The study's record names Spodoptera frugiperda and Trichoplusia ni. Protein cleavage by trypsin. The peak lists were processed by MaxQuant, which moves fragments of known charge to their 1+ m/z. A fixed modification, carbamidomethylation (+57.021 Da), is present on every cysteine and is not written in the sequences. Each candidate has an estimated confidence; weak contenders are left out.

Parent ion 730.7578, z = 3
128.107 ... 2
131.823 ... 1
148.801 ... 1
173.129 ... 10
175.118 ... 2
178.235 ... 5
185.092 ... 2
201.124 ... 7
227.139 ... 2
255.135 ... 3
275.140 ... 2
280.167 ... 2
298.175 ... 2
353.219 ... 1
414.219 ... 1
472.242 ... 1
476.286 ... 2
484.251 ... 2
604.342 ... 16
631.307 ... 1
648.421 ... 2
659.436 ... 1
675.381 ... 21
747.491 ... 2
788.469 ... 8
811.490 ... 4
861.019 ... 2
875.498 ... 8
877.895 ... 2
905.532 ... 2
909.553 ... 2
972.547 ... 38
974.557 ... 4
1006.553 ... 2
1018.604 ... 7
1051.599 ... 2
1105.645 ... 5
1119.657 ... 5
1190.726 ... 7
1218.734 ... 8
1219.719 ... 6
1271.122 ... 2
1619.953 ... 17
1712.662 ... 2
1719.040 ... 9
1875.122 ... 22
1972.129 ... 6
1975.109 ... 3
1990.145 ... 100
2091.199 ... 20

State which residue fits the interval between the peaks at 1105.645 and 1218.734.
Subtraction gives 113.089, which matches the residue mass of leucine or isoleucine (L/I) (113.084).

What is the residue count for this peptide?
The peptide has 22 residues.

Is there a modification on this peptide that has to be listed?
Yes. Modification(s): deamidation on N3.

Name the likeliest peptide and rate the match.
VTN[+0.9840]GVVPRPALLPSLAGATSLR
Assignment confidence: 0.98
Close rivals: none in contention

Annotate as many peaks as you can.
[(175.118, "y1"), (476.286, "y4"), (604.342, "y6"), (675.381, "y7"), (788.469, "y8"), (875.498, "y9"), (972.547, "y10"), (1619.953, "y16"), (1719.040, "y17"), (909.553, "y18^2"), (1875.122, "y19"), (1990.145, "y20"), (2091.199, "y21"), (201.124, "b2"), (472.242, "b5"), (1105.645, "b11"), (1218.734, "b12"), (1972.129, "y20-H2O"), (974.557, "b10-H2O"), (173.129, "a2"), (1190.726, "a12"), (185.092, "internal PS"), (280.167, "internal LPS-H2O"), (298.175, "internal LPS"), (353.219, "internal GVVP"), (648.421, "internal PRPALL")]

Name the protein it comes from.
Nucleolar protein dao-5-like (LOC113504951, A0A7E5WR87, Trichoplusia ni), residues 1056 to 1077.

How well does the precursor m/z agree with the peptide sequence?
The m/z calculates to 730.7583, so the error is -0.7 ppm.

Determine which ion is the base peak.
m/z 1990.145: y20, the last 20 residues (NGVVPRPALLPSLAGATSLR), charge 1+.

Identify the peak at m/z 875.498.
m/z 875.498 represents y9, namely the last 9 residues (SLAGATSLR), charge 1+.